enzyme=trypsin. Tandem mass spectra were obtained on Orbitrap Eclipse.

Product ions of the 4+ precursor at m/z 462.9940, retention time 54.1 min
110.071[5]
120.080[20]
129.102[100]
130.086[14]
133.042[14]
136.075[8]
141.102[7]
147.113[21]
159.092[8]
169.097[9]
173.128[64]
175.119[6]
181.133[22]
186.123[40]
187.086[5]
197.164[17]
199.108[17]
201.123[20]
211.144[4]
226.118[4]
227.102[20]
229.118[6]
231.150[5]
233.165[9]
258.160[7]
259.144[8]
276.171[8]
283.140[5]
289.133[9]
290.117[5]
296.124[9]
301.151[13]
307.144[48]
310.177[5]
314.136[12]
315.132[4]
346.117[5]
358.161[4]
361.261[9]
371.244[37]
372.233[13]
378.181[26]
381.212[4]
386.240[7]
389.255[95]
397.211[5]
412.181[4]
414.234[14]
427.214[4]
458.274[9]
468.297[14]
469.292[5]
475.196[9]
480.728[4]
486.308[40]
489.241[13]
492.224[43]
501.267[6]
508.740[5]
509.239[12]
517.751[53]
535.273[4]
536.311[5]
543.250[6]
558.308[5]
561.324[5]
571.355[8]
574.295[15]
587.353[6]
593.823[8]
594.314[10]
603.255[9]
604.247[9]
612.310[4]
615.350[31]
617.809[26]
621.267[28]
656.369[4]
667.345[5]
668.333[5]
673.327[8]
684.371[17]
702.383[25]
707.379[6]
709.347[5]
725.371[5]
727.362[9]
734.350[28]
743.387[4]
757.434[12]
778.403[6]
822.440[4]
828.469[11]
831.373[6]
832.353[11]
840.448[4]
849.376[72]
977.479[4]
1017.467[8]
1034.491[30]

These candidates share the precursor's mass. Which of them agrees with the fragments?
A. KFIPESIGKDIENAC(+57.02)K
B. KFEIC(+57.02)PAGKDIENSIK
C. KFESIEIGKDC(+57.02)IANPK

KFIPESIGKDIENAC(+57.02)K, labeled A.

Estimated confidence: 99%
Interpreted peaks: y1-H2O (129.102); b3 (389.255); y7 (849.376); int SI-CO (173.128); y9^2+ (517.751); y2 (307.144); y4 (492.224); b4 (486.308); b3-H2O^2+ (186.123); b3-H2O (371.244); b5 (615.350); y9 (1034.491); y5 (621.267); y6 (734.350); y11^2+ (617.809); y3 (378.181); b6 (702.383); y1 (147.113); immonium F (120.080); int PE (227.102); int SI (201.123); b6-H2O (684.371); int PE-CO (199.108); y10^2+ (574.295); b4-H2O (468.297); y1-NH3 (130.086); int IGKD (414.234); immonium C(cam) (133.042); int GKD (301.151); y8^2+ (489.241); int PES (314.136); y9-NH3^2+ (509.239); y7-NH3 (832.353); y4-NH3 (475.196); int PES-H2O (296.124); a3 (361.261); y5-H2O (603.255); y2-H2O (289.133); y9-NH3 (1017.467); b2-NH3 (259.144); b2 (276.171); y12-H2O^2+ (673.327); b2-H2O (258.160); int SIGK (386.240); y7-H2O (831.373); int DI (229.118); a5 (587.353); int NAC(+57.02) (346.117); y2-NH3 (290.117); y9-H2O^2+ (508.740); b10^2+ (558.308); y8 (977.479); y8-NH3^2+ (480.728); int ENA (315.132); int DIE (358.161); int IP (211.144)